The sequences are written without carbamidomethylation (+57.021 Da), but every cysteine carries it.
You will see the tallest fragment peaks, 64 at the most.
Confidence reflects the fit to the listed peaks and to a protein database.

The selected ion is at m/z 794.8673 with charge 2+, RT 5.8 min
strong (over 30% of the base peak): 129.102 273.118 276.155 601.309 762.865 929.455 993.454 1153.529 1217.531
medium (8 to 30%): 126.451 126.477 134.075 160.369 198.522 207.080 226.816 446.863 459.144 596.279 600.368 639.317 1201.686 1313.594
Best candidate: GSQVSHASSM(+15.99)PIDEK - 90%
PTMs: oxidation on M10
Calculated mass: 1587.7199 Da
Precursor error: +0.1 ppm
Share of listed intensity explained: 66%
Bond coverage: 5 of 14
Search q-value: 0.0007
Protein match: Uncharacterized protein (SMACR_01260, A0A8S8ZZM8)
Protein positions: 145-159
Assigned peaks:
129.102 → y1-H2O
273.118 → b3
276.155 → y2
596.279 → b6
601.309 → y5
762.865 → precursor-CH4SO^2
929.455 → y9-CH4SO
993.454 → y9
1217.531 → y11
1313.594 → b13

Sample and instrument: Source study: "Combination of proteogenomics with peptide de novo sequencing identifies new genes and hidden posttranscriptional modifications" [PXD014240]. Taxonomy: Sordaria macrospora. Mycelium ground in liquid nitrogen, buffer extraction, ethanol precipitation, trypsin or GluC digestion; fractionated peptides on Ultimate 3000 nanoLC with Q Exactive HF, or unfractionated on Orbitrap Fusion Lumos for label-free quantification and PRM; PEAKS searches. Sample conditions: strain: R19027 (wild type); genotype: wild type; genome: PRJNA391581; material: mycelium; time: 7 days; medium: BMM liquid medium; method: trypsin digestion, pH 8. enzyme=trypsin.